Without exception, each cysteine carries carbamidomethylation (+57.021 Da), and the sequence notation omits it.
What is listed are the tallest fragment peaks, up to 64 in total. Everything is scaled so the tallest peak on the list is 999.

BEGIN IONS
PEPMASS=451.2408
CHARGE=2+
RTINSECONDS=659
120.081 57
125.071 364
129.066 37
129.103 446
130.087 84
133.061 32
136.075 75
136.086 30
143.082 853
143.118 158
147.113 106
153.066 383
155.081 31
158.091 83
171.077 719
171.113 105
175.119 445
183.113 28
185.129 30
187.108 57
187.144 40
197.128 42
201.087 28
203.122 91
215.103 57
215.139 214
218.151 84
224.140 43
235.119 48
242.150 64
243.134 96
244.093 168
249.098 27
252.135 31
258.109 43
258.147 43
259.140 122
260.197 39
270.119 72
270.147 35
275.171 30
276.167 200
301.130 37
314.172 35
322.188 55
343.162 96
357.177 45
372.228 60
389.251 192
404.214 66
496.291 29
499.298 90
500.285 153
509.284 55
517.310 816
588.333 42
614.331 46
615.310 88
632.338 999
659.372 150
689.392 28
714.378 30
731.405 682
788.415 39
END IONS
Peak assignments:
a2 143.082
int(AV-28) 143.118
b2-18 153.066
y1-17 158.091
b2 171.077
int(AV) 171.113
y1 175.119
int(VD-28) 187.108
int(LT-28) 187.144
int(LT-18) 197.128
int(VD) 215.103
int(LT) 215.139
a3 242.150
int(DQ) 244.093
b3-18 252.135
y2-17 259.140
b3 270.147
y2 276.167
int(VDQ) 343.162
int(DQL) 357.177
y3-17 372.228
y3 389.251
y4-18 499.298
y4-17 500.285
y4 517.310
y5-18 614.331
y5-17 615.310
y5 632.338
y6-17 714.378
y6 731.405
Putative peptide: (+42.01)-GAVDQLTR, fairly high, 85%
Modified residues: acetylation on the N-terminus; Chemical formula: C37H64N12O14; Precursor mass error: +0.6 ppm; Intensity explained: 74%; Organism: Homo sapiens; Observed mass: 900.467 Da

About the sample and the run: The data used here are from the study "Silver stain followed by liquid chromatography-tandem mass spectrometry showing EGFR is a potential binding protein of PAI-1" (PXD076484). Sample source (organism): Homo sapiens. Experimental condition: strain: Panc-1; material: pancreatic ductal adenocarcinoma cells; treatment: pull-down with bait Flag-PAI-1; extract: anti-Flag immunoprecipitate. Proteolysis: trypsin. These are HCD spectra acquired on Q Exactive Plus.